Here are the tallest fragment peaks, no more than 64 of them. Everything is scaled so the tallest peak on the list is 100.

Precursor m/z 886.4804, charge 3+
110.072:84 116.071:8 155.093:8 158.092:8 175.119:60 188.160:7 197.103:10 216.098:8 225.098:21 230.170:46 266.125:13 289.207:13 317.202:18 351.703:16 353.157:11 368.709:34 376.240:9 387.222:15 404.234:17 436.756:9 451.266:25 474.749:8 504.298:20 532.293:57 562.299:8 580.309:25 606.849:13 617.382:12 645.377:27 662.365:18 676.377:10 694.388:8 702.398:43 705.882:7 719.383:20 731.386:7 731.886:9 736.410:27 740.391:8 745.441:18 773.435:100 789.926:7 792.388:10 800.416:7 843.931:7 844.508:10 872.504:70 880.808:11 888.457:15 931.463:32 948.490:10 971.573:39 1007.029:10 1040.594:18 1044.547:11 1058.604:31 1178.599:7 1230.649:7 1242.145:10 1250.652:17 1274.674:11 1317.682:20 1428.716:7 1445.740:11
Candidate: [TMT6plex]-SSQIGAVVSHQSSVIPDREYLR
P(correct): 0.99
Monoisotopic mass: 2656.4136 Da | Mass error: +2.2 ppm | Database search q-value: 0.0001
Peak labels:
| m/z | ion |
|---|---|
| 110.07 | immonium H |
| 158.09 | y1-NH3 |
| 175.12 | y1 |
| 197.10 | internal SH-CO |
| 216.10 | internal SQ |
| 225.10 | internal SH |
| 230.17 | intact tag |
| 266.13 | internal HQ |
| 289.21 | a1 |
| 317.20 | b1 |
| 353.16 | internal SHQ |
| 368.71 | y5++ |
| 376.24 | a2 |
| 387.22 | internal SSVI |
| 404.23 | b2 |
| 451.27 | y3 |
| 474.75 | y7++ |
| 504.30 | a3 |
| 532.29 | b3 |
| 562.30 | y4-H2O |
| 580.31 | y4 |
| 617.38 | a4 |
| 645.38 | b4 |
| 662.37 | b11++ |
| 702.40 | b5 |
| 705.88 | b12++ |
| 719.38 | y5-NH3 |
| 731.89 | y12++ |
| 736.41 | y5 |
| 740.39 | b13-H2O++ |
| 745.44 | a6 |
| 773.44 | b6 |
| 789.93 | b14-H2O++ |
| 800.42 | y13++ |
| 843.93 | y14++ |
| 844.51 | a7 |
| 872.50 | b7 |
| 880.81 | parent-NH3+++ |
| 931.46 | y7-NH3 |
| 948.49 | y7 |
| 971.57 | b8 |
| 1007.03 | y18++ |
| 1040.59 | b9-H2O |
| 1044.55 | y8-NH3 |
| 1058.60 | b9 |
| 1230.65 | y10-NH3 |
| 1317.68 | y11-NH3 |
| 1445.74 | y12-NH3 |

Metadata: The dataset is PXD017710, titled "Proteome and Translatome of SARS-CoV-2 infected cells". The specimen is from Homo sapiens. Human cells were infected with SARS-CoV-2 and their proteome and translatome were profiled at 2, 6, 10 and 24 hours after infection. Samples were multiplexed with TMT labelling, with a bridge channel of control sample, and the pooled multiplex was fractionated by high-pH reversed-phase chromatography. The sample: run type: fraction series; material: cells; fraction: 8. Digest: trypsin. The instrument was Q Exactive HF, and the fragmentation method was HCD.